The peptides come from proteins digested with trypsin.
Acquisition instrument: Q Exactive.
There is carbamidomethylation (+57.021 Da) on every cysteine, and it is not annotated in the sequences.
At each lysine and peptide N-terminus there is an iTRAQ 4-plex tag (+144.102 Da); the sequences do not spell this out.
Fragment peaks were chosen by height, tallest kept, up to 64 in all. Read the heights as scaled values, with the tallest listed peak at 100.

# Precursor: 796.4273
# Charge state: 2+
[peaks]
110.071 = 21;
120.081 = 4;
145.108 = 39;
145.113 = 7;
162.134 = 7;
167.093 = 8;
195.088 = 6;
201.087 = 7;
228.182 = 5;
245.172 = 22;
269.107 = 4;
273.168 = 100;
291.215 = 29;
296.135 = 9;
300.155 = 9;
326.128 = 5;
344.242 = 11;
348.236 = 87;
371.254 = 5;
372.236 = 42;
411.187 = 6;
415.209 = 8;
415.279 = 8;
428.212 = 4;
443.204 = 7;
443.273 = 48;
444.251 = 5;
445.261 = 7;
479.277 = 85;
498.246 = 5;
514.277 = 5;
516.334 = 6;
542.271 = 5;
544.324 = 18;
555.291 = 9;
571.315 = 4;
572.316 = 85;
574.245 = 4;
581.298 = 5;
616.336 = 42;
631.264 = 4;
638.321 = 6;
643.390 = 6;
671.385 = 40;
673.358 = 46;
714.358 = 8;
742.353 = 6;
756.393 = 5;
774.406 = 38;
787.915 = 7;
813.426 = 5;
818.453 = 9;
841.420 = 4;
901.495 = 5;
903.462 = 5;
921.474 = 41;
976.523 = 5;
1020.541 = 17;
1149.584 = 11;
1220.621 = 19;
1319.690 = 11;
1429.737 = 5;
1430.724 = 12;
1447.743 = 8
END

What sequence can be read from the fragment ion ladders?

Precursor at m/z 796.4273 and 2+, hence neutral mass 1590.840 Da.

The y-ion series, read from the C-terminus, with a start of 19.018 (water plus a proton):
y1 291.215: +272.197 = K(+144.10)
y2 348.236: +57.021 = G
y3 479.277: +131.041 = M
y4 616.336: +137.059 = H
y5 673.358: +57.022 = G
y6 774.406: +101.048 = T
y7 921.474: +147.068 = F
y8 1020.541: +99.067 = V
y9 1149.584: +129.043 = E
y10 1220.621: +71.037 = A
y11 1319.690: +99.069 = V
From the final y ion to the whole peptide (MH+): 272.16 = Q with the terminal +144.10

For the b series, read from the N-terminus and start from a proton (1.007):
b1 273.168: +272.161 = Q with the terminal +144.10
b2 372.236: +99.068 = V
b3 443.273: +71.037 = A
b4 572.316: +129.043 = E
b5 671.385: +99.069 = V
b6 818.453: +147.068 = F
b8 976.523: +158.070 = possibly A + S, or G + T (order not shown)

Calculated mass 1590.843 Da; matched peptide QVAEVFTGHMGK.

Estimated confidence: 0.99
Fragment matches:
imm H: 110.071
imm F: 120.081
cleaved tag: 145.108
internal GH-CO: 167.093
internal GH: 195.088
internal AE: 201.087
a1: 245.172
internal HM: 269.107
b1: 273.168
y1: 291.215
internal TGH: 296.135
internal VAE: 300.155
internal GHM: 326.128
a2: 344.242
y2: 348.236
b2: 372.236
a3: 415.279
internal FTGH: 443.204
b3: 443.273
y3: 479.277
a4: 544.324
b4-NH3: 555.291
b4: 572.316
y4: 616.336
a5: 643.390
b5: 671.385
y5: 673.358
y6-H2O: 756.393
y6: 774.406
precursor-NH3 2+: 787.915
b6: 818.453
b7-H2O: 901.495
y7-H2O: 903.462
y7: 921.474
b8: 976.523
y8: 1020.541
y9: 1149.584
y10: 1220.621
y11: 1319.690